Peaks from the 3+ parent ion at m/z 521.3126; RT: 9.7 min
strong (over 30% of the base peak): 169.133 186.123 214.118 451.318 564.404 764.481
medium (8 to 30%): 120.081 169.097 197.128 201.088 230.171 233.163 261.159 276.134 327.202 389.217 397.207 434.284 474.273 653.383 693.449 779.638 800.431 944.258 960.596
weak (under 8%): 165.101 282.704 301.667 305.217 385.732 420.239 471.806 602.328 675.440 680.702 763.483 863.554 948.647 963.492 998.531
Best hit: NVIFQPVAELK[TMTpro], 99%
Mods: a TMTpro tag on K11; Chemical formula: C67[13C]7H121N15[15N]2O19; Calculated mass: 1560.9200 Da; Error: -2.6 ppm; Intensity explained: 81%; Bond coverage: 9 of 10; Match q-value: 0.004; Protein match: ATP-dependent 6-phosphofructokinase, platelet type (PFKP, Q01813); Location: 726-736; Organism: Homo sapiens; Measured neutral mass: 1560.916 Da
Labelled peaks:
m/z 451.32: y1 +K[TMTpro]
m/z 564.40: y2 +L
m/z 282.70: y2++
m/z 693.45: y3 +E
m/z 764.48: y4 +A
m/z 863.55: y5 +V
m/z 960.60: y6 +P
m/z 214.12: b2 +NV
m/z 327.20: b3 +I
m/z 474.27: b4 +F
m/z 602.33: b5 +Q
m/z 998.53: b9
m/z 675.44: y3-H2O
m/z 471.81: y6-H2O++
m/z 186.12: a2
m/z 169.13: int PV-CO
m/z 197.13: int PV
m/z 201.09: int AE
m/z 233.16: int IF-CO
m/z 261.16: int IF
m/z 276.13: int FQ
m/z 389.22: int IFQ
m/z 397.21: int PVAE
m/z 120.08: imm(F)

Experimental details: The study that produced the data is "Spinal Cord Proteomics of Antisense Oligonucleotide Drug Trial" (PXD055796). organism=Homo sapiens. Conditions of this sample: run type: fraction series; material: spinal cord tissue; extract: high-pH reversed-phase peptide fraction; fraction: 86. Digest: trypsin. Mass spectrometer: Orbitrap Astral. Fragmentation method: HCD.